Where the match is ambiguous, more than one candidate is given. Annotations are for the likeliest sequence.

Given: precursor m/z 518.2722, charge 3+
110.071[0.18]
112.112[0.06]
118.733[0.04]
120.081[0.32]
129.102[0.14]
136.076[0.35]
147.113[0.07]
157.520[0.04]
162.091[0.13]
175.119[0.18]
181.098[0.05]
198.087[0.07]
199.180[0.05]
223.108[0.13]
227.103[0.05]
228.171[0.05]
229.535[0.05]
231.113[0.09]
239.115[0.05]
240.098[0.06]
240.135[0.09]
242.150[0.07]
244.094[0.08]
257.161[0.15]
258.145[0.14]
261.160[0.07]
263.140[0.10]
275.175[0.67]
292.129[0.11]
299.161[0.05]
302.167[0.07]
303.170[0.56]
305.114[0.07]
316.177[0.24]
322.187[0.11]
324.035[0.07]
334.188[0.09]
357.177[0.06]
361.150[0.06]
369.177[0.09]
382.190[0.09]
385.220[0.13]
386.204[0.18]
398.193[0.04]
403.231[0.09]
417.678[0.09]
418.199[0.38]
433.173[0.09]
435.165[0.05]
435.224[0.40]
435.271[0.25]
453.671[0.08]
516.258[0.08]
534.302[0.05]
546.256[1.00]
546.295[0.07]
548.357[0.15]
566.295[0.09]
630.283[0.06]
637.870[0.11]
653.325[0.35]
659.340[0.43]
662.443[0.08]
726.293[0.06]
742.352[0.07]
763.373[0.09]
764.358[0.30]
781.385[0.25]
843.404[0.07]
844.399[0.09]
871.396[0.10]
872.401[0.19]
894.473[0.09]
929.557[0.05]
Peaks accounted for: {"y(1)": 147.113, "y(2)": 275.175, "y(3)": 403.231, "y(4)": 566.295, "y(5)": 653.325, "y(6)": 781.385, "y(7)": 894.473, "b(2)": 303.170, "b(3)": 418.199, "b(4)": 546.256, "b(5)": 659.340, "y(1)-H2O": 129.102, "y(2)-H2O": 257.161, "y(2)-NH3": 258.145, "y(3)-H2O": 385.220, "y(3)-NH3": 386.204, "y(6)-H2O": 763.373, "y(6)-NH3": 764.358, "y(6)-H2O 2+": 382.190, "a(1)": 112.112, "QL internal": 242.150, "DQ internal": 244.094, "YQ internal": 292.129, "DQL internal": 357.177, "imm Y": 136.076}
Best candidate: [Delta:H(2)C(2)]-LYDQLLQSYQQK
Reliability: 0.90
Other contenders: none close
Modifications: an acetaldehyde adduct on the N-terminus
Precursor mass error: +0.9 ppm
Matched intensity: 55%
Backbone bonds with an ion: 10 of 11
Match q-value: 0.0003
Neutral mass: 1551.795 Da

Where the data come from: The proteins were cleaved with trypsin. Acquisition was done on Q Exactive.